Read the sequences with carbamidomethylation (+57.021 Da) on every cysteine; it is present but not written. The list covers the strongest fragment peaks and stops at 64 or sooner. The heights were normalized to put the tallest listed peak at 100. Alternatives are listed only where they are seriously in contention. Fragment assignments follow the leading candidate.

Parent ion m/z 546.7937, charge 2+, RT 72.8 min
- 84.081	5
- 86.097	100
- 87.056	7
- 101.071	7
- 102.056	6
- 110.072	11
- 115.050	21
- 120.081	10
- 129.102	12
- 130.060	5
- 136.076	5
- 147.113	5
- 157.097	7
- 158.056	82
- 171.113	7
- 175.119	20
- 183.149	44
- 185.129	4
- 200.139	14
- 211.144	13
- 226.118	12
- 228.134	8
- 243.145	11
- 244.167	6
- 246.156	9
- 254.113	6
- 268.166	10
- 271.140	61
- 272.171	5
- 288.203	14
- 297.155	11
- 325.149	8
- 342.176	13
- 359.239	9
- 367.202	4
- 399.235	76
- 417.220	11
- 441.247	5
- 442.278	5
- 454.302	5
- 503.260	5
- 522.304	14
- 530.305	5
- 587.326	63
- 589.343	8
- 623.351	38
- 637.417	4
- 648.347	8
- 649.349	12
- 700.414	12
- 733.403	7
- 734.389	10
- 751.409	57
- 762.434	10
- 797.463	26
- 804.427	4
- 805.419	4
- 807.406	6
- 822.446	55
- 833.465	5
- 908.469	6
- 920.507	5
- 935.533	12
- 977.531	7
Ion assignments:
175.119	y1 +R
246.156	y2 +A
359.239	y3 +L
522.304	y4 +Y
623.351	y5 +T
751.409	y6 +Q
822.446	y7 +A
935.533	y8 +L
158.056	b1 +(carb)-N
271.140	b2 +L
342.176	b3 +A
733.403	y6-H2O
734.389	y6-NH3
367.202	y6-H2O(2+)
805.419	y7-NH3
254.113	b2-NH3
325.149	b3-NH3
130.060	a1
243.145	a2
185.129	int. LA
86.097	Imm-L/I
87.056	Imm-N
101.071	Imm-Q
136.076	Imm-Y
Possible peptides:
1. (carb)-NLAQTYLAR, probability 0.99
Theoretical neutral mass: 1091.5724 Da | Precursor mass error: +0.4 ppm | Matched intensity: 52% | Bonds covered: 8 of 8 | Protein: Protein PML (PML, P29590) | Location: 728-736 | Order not fixed by the main ion series: none

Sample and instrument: The biological material was derived from Homo sapiens. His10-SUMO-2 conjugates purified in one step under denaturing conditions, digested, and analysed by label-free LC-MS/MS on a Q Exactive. Sample details: strain: U2OS; treatment: hydroxyurea; time: 2 h; extract: His10-SUMO-2 conjugate purification (denaturing). Proteins were cut into peptides with trypsin. Fragmentation used: HCD.